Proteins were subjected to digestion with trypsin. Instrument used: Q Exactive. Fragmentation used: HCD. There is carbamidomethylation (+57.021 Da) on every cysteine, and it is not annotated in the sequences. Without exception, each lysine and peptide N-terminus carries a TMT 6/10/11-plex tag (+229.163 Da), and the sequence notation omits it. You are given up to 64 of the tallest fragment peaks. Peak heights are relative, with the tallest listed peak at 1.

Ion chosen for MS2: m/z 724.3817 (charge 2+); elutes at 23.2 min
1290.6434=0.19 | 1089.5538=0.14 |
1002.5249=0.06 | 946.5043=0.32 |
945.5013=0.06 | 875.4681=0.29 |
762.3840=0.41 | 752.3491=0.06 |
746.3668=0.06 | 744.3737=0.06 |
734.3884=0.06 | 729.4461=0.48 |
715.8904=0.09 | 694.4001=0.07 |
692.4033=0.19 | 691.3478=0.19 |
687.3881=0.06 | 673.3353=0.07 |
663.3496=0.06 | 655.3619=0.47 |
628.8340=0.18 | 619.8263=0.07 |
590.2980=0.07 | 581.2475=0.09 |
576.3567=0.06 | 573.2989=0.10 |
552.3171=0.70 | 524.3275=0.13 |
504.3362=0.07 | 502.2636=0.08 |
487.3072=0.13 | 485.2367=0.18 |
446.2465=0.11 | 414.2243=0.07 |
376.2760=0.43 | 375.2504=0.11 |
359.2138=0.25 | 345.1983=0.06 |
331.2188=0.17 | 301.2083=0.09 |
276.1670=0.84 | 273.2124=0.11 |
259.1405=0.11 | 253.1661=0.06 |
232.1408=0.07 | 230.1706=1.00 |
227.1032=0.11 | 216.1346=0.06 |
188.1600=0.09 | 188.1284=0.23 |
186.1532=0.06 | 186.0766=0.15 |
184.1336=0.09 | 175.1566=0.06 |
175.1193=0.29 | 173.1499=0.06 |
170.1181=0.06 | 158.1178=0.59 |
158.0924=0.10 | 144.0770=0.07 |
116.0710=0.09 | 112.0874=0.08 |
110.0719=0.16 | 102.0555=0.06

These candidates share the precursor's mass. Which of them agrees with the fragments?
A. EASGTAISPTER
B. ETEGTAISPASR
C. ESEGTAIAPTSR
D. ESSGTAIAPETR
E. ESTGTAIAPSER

It is D, ESSGTAIAPETR. Totals of matched b and y ions: 5 for A, 3 for B, 5 for C, 13 for D and 5 for E.

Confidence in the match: very strong
Ions assigned: {"175.1193": "y1", "276.1670": "y2", "502.2636": "y4", "573.2989": "y5", "1002.5249": "y10", "1089.5538": "y11", "359.2138": "b1", "446.2465": "b2", "590.2980": "b4", "691.3478": "b5", "762.3840": "b6", "875.4681": "b7", "946.5043": "b8", "158.0924": "y1-NH3", "259.1405": "y2-NH3", "485.2367": "y4-NH3", "673.3353": "b5-H2O", "744.3737": "b6-H2O", "331.2188": "a1", "663.3496": "a5", "734.3884": "a6", "102.0555": "Imm-E", "112.0874": "Imm-R-NH3", "230.1706": "tag ion"}